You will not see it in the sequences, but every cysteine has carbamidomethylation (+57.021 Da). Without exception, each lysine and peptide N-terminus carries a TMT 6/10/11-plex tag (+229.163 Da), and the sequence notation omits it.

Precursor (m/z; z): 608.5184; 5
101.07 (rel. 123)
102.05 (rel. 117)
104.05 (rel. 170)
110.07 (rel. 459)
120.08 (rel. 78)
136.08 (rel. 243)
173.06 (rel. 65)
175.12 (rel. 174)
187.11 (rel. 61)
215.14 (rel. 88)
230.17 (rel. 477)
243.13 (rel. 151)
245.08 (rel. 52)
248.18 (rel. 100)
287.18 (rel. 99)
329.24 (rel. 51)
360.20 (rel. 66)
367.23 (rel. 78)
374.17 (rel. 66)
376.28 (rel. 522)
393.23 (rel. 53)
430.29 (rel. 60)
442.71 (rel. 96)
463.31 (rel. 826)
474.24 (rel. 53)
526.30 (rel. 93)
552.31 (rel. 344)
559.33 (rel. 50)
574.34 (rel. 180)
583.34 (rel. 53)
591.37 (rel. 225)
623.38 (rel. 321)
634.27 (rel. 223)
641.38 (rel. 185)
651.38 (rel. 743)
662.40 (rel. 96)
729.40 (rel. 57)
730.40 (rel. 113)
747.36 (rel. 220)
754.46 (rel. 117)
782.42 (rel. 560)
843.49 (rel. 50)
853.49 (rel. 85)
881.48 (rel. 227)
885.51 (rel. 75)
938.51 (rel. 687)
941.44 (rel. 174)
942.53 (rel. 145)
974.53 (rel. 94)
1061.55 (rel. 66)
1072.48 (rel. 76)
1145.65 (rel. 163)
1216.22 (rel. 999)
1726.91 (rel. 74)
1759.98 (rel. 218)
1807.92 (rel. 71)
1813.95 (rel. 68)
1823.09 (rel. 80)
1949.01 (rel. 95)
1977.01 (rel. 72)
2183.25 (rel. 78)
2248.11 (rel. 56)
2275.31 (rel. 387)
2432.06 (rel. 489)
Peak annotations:
ion	m/z
y1 +K	376.28
y2 +S	463.31
y3 +Q	591.37
y4 +A	662.40
b1 +H	367.23
b3 +QG	552.31
b4 +V	651.38
b5 +M	782.42
b6 +V	881.48
b7 +G	938.51
b12	1726.91
b13 +S	1813.95
b14 +Y	1977.01
b17 +VGD	2248.11
y3-NH3	574.34
y3-H2O++	287.18
a4	623.38
a6	853.49
a14	1949.01
internal-GD	173.06
internal-DE	245.08
immonium Q	101.07
immonium E	102.05
immonium M	104.05
immonium H	110.07
immonium Y	136.08
tag ion	230.17
Suggested sequence: HQGVMVGMGQKDSYVGDEAQSK, probability 99%
Mass error: -0.4 ppm
Bond coverage: 14 of 21
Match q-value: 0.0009
Observed mass: 3037.556 Da
Order not shown by the fragments: Q2-G3, M8-D12, V15-D17

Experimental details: The sample was obtained from Homo sapiens. Sample conditions: material: esophageal biopsy; multiplexed: Barrett's esophagus, paired adjacent normal and non-Barrett's control biopsies. Enzyme: trypsin. Source instrument: Q Exactive HF-X. Charge deconvolution was applied to those fragments whose charge was readable.